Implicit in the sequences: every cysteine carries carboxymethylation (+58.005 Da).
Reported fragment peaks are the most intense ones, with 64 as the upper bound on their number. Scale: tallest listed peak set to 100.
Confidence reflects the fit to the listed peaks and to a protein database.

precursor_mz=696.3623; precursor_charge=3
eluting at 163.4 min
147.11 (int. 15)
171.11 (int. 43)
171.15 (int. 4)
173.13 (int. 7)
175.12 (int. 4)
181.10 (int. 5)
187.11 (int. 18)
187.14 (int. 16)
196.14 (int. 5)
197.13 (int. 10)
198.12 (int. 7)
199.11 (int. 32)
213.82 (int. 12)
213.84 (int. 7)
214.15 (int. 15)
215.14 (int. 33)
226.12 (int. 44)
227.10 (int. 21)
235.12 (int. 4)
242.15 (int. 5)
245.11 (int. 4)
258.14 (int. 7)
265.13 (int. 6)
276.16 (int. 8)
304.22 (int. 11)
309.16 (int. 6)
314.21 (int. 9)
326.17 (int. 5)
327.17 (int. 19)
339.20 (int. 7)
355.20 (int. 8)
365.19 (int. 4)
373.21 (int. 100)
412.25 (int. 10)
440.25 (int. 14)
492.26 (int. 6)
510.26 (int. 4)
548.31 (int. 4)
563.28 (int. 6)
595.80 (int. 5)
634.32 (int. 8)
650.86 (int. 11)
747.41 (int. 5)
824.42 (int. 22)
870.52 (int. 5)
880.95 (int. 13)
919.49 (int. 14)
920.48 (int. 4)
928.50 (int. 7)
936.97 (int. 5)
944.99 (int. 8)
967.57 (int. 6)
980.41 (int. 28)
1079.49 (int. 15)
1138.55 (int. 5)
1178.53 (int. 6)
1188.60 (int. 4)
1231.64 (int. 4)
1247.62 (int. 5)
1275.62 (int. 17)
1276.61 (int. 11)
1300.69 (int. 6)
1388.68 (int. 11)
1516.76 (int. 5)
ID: TPQISCVPQRPAGALHPEK - high, 99%
Formula: C90H147N27O28S | Precursor error: +1.0 ppm | Share of listed intensity explained: 63% | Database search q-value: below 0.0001 | Protein: Brevican core protein (BCAN, U3DP31) | Residues: 863-881 | Neutral mass: 2086.065 Da | Order not shown by the fragments: T1-P2, S5-V7, P8-R10, P11-L15
Marked peaks: y3+ 373.21, internal PQ 226.12, a2+ 171.11, b2+ 199.11, y15++ 824.42, internal PE 227.10, b3+ 327.17, y3++ 187.11, internal QI-CO 214.15, y1+ 147.11, y9+ 919.49, b4+ 440.25, y16++ 880.95, y12++ 650.86, a4+ 412.25, internal VP 197.13, y2+ 276.16, y3-H2O+ 355.20, y17++ 944.99, y2-H2O+ 258.14, internal PQ-CO 198.12, internal PQI 339.20, y12+ 1300.69, y4-H2O+ 492.26, b3-H2O+ 309.16, b11-H2O+ 1247.62, b2-H2O+ 181.10, internal QI 242.15, internal HP 235.12, y4+ 510.26

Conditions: Species in the dataset: Callithrix jacchus and Mus musculus. Sample conditions: health: normal; time: adult; extract: postsynaptic density fraction. Protease: trypsin. The measurements used Q Exactive HF-X as the mass spectrometer and HCD for fragmentation.